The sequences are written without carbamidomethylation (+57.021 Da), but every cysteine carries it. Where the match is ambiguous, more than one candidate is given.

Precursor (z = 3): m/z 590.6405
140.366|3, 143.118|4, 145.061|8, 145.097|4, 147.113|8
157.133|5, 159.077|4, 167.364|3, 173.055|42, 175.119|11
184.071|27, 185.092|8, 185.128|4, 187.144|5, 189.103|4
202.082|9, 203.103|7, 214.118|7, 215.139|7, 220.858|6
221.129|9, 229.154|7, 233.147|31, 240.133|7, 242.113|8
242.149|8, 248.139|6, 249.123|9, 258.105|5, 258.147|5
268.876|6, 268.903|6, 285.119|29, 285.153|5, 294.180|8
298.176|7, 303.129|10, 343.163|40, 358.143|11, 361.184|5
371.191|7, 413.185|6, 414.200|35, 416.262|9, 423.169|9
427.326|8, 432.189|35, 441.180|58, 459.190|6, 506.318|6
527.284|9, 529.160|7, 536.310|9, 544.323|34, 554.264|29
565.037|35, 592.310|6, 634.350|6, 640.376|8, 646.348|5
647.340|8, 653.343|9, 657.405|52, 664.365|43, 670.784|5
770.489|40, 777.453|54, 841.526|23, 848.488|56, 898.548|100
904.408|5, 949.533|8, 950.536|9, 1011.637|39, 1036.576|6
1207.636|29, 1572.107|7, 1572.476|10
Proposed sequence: (+43.01)-SATFIGNSTAIQELFK
Estimated confidence: confident
Formula: C79H124N20O26 | Backbone bonds with an ion: 11 of 15 | Precursor neutral mass: 1768.900 Da
Explained peaks:
147.113 → y1
184.071 → b2-H2O
202.082 → b2
285.119 → b3-H2O
294.180 → y2
303.129 → b3
371.191 → int(IQE)
432.189 → b4-H2O
536.310 → y4
646.348 → y5-H2O
647.340 → y5-NH3
664.365 → y5
777.453 → y6
848.488 → y7
904.408 → b9-H2O
949.533 → y8
950.536 → y8 iso1
1036.576 → y9
1207.636 → y11

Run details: Organism: Homo sapiens. Fragmentation type: HCD.